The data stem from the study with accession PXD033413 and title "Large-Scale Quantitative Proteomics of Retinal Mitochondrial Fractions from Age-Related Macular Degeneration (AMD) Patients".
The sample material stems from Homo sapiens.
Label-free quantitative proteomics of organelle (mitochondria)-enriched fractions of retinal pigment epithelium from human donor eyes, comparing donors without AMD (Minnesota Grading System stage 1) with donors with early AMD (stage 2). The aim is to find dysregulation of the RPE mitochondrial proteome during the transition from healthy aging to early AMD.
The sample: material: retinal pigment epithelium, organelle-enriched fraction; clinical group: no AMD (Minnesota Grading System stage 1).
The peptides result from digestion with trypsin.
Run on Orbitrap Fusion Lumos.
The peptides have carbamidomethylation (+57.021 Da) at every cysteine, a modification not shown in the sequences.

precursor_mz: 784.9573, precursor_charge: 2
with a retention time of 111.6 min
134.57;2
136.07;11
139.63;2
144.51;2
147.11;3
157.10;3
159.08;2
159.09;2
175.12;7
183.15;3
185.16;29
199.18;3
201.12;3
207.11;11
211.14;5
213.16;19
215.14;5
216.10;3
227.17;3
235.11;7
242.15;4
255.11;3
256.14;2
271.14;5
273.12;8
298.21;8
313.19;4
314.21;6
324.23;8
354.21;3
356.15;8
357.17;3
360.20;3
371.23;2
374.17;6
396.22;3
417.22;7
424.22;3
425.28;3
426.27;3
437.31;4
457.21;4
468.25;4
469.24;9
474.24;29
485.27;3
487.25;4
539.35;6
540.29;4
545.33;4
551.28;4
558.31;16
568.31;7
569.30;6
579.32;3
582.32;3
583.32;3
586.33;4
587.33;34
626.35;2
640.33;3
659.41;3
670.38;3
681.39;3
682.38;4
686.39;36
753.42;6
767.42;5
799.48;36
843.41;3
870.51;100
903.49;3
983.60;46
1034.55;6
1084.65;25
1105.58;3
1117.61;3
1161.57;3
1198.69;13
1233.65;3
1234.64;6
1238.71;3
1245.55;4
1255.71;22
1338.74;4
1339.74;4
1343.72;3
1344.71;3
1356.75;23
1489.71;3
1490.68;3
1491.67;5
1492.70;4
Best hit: VLTGNTIALVLGGGGAR [very high, 99%]
Modifications: none | Molecular formula: C68H121N21O21 | Mass error: -2.9 ppm | Share of listed intensity explained: 67% | Cleavages seen: 13 of 16 | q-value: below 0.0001 | Source protein: Patatin-like phospholipase domain-containing protein 6 (PNPLA6, Q8IY17) | Residues: 973-989 | Order not fixed by the main ion series: V1-L2, G14-A16
Fragment matches:
| m/z | ion |
|---|---|
| 870.51 | y10 |
| 983.60 | y11 |
| 686.39 | y8 |
| 799.48 | y9 |
| 587.33 | y7 |
| 474.24 | y6 |
| 185.16 | a2 |
| 1084.65 | y12 |
| 1356.75 | y15 |
| 1255.71 | y14 |
| 213.16 | b2 |
| 1198.69 | y13 |
| 298.21 | internal-IAL |
| 273.12 | internal-TGN |
| 175.12 | y1 |
| 568.31 | b6-H2O |
| 417.22 | y5 |
| 374.17 | internal-TGNT |
| 314.21 | b3 |
| 569.30 | b6-NH3 |
| 215.14 | internal-LT |
| 468.25 | b5-NH3 |
| 1339.74 | y15-NH3 |
| 1338.74 | y15-H2O |
| 457.21 | y6-NH3 |
| 255.11 | internal-TGN-H2O |
| 216.10 | internal-NT |
| 360.20 | y4 |
| 681.39 | b7-H2O |
| 485.27 | b5 |
| 371.23 | b4 |
| 159.08 | internal-TG |